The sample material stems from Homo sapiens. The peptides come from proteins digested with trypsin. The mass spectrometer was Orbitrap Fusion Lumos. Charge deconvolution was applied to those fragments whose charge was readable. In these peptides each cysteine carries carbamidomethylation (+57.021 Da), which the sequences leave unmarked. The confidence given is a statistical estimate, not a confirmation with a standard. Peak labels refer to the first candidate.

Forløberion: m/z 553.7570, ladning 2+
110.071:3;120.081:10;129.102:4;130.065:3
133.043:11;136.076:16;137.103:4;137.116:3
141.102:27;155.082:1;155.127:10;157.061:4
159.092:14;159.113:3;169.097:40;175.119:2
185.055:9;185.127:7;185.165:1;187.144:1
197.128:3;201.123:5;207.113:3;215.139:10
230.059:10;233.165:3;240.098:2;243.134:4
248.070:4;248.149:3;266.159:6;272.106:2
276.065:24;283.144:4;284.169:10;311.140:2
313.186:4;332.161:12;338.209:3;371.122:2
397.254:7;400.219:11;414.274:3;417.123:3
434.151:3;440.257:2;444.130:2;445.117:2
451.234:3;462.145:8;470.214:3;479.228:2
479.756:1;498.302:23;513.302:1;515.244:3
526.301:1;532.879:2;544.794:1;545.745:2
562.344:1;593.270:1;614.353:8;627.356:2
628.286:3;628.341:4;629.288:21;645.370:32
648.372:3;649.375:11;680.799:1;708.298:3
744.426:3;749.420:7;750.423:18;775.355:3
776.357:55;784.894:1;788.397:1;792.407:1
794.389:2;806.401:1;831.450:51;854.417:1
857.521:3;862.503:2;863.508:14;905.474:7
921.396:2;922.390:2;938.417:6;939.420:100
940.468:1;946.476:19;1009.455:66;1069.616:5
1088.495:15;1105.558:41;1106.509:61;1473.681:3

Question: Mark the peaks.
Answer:
  155.127 y1+ +K(+8)
  284.169 y2+ +E
  397.254 y3+ +L
  498.302 y4+ +T
  645.370 y5+ +F
  831.450 y6+ +W
  946.476 y7+ +D
  276.065 b2+ +CD
  462.145 b3+ +W
  137.116 y1-H2O+
  266.159 y2-H2O+
  627.356 y5-H2O+
  628.341 y5-NH3+
  444.130 b3-H2O+
  133.043 a1+
  248.070 a2+
  434.151 a3+
  1106.509 precursor+
  120.081 imm. F
  159.092 imm. W

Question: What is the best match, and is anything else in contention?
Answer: CDWFTLEK(+8)
Confidence: firm, 99%

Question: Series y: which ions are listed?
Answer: y1, y2, y3, y4, y5, y6 and y7.

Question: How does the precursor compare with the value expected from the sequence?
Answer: The error is +0.1 ppm relative to the theoretical m/z of 553.7570.